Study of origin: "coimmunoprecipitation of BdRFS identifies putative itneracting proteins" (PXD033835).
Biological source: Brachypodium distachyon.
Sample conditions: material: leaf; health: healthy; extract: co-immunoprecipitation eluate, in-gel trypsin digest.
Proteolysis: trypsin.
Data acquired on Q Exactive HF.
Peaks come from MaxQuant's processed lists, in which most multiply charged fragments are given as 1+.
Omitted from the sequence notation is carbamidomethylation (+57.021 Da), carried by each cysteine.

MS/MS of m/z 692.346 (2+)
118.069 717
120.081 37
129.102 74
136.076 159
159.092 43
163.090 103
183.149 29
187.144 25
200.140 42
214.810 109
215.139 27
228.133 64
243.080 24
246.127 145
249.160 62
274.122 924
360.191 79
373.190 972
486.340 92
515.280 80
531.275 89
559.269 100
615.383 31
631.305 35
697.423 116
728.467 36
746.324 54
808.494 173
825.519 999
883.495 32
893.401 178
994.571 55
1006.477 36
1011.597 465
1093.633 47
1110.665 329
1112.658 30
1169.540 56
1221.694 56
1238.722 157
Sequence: LTYIFDEETPR, probability 0.90
Bond coverage: 5 of 10
Protein: ATP phosphoribosyltransferase (LOC100821967, I1HA18)
Protein positions: 391-401
Measured neutral mass: 1382.677 Da
Order taken from the database: L1-T2, E7-R11
Assigned peaks:
m/z 893.40: y7
m/z 136.08: imm Y
m/z 360.19: b3-H2O
m/z 1169.54: y9
m/z 746.32: y6
m/z 120.08: imm F
m/z 1006.48: y8
m/z 631.31: y5
m/z 215.14: b2
m/z 187.14: a2